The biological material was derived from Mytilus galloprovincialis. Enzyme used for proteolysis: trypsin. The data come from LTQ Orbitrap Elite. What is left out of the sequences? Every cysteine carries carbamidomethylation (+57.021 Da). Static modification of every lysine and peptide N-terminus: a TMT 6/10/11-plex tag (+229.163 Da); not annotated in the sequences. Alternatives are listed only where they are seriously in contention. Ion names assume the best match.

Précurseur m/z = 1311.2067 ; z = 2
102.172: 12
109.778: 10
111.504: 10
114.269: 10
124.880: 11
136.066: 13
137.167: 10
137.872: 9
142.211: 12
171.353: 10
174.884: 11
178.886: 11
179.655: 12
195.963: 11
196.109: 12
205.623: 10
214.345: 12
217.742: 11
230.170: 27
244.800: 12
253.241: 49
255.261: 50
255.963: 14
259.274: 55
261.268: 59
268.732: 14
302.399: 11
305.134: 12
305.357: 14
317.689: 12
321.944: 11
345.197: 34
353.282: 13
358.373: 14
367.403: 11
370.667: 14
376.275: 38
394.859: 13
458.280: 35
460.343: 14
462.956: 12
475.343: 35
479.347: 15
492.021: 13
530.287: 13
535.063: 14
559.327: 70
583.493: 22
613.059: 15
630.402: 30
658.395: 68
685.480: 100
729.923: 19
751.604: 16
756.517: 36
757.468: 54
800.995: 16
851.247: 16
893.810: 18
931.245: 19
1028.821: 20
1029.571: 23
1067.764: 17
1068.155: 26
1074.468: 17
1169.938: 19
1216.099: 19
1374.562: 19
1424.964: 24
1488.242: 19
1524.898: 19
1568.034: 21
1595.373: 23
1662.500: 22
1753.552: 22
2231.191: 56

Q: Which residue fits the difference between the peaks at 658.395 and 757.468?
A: That is a gap of 99.073, so it matches valine (V) (residue mass 99.068).

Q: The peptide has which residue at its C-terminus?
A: That is lysine (K).

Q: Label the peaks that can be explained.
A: y4 = 685.48, b3 = 559.33, b4 = 658.40, b5 = 757.47, y1 = 376.28, y5 = 756.52, b2 = 458.28, y2 = 475.34, b1 = 345.20, a4 = 630.40, whole tag = 230.17, b8 = 1029.57

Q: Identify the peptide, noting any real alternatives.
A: DLTVVSNASCTTNCLAPLVK (very strong)

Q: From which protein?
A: Glyceraldehyde-3-phosphate dehydrogenase (MGAL_10B004219, A0A8B6DZ81), residues 141 to 160 (shared; other genes: 1).

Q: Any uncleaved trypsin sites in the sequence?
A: None were missed.

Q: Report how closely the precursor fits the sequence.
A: Taking 1311.2058 as the calculated m/z, the error equals +0.7 ppm.

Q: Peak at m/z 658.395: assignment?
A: The peak at m/z 658.395 is assigned to b4, which represents the first 4 residues (DLTV), charge 1+.